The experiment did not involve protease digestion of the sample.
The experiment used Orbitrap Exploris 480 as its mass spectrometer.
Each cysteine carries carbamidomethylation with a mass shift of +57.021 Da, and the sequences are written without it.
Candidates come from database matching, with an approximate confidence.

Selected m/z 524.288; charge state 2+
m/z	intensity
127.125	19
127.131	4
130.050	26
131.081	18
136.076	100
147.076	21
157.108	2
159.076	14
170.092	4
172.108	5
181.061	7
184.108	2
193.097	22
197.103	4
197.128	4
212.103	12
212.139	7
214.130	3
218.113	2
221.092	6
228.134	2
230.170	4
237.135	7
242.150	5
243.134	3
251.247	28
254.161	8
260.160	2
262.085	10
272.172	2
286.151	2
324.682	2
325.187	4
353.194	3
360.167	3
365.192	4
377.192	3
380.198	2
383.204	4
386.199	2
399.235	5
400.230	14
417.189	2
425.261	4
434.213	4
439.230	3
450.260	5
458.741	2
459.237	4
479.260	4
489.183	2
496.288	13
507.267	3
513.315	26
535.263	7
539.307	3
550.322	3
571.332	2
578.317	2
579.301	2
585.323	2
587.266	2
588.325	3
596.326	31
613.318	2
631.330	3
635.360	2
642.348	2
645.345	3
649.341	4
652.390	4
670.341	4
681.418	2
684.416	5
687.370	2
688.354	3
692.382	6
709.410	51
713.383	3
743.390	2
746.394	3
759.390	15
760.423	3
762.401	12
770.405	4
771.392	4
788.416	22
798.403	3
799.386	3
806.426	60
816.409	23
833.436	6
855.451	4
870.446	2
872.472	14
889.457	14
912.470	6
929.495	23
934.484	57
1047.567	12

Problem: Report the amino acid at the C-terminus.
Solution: That is leucine or isoleucine (L/I).

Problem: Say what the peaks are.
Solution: 136.076 imm. Y, 709.410 y6-17, 513.315 y4, 929.495 y8-17, 788.416 b7, 131.081 a2, 872.472 y7-17, 159.076 b2, 496.288 y4-17, 1047.567 precursor, 535.263 b5, 242.150 y2-18, 399.235 y3-17, 652.390 y5-17, 771.392 b7-17, 770.405 b7-18, 434.213 int GYGR, 377.192 int YGR, 507.267 a5, 760.423 a7, 243.134 y2-17, 458.741 b8^2, 386.199 b7-17^2, 260.160 y2

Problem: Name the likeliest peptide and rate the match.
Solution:
  TGYGRPRQI (high)

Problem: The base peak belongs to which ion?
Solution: m/z 136.076 is identified as imm. Y, representing the immonium ion of tyrosine.

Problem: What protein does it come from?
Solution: Transgelin (TAGLN, Q01995), residues 191 to 199.